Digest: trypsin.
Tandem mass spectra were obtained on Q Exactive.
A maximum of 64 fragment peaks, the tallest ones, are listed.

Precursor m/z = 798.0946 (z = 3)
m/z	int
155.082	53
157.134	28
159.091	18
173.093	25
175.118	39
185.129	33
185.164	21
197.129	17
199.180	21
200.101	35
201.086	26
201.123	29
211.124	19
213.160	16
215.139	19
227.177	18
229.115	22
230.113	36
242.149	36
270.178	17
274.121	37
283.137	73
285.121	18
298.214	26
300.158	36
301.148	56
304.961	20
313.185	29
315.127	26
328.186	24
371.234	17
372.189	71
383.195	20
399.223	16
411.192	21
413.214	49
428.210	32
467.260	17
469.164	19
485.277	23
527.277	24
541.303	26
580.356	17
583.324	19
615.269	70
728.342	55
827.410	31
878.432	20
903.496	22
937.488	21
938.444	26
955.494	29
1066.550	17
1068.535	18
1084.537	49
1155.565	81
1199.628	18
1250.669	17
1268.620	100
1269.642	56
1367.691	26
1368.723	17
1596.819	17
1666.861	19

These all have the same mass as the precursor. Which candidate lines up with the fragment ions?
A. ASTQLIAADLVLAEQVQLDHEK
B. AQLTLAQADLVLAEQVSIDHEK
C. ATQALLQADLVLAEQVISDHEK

C, namely ATQALLQADLVLAEQVISDHEK. Matched ions (b and y): 1 for A, 9 for B and 12 for C.

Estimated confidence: 99%
Fragment annotation:
ion	m/z
y3	413.214
y5	615.269
y7	827.410
y8	955.494
y9	1084.537
y10	1155.565
y12	1367.691
y15	1666.861
b2	173.093
b3	301.148
b4	372.189
b5	485.277
y8-H2O	937.488
y8-NH3	938.444
b2-H2O	155.082
b3-H2O	283.137
b5-H2O	467.260
b6-H2O	580.356
internal ALL	298.214
internal QAL	313.185
internal QAD	315.127
internal DLV	328.186
internal ADLV	399.223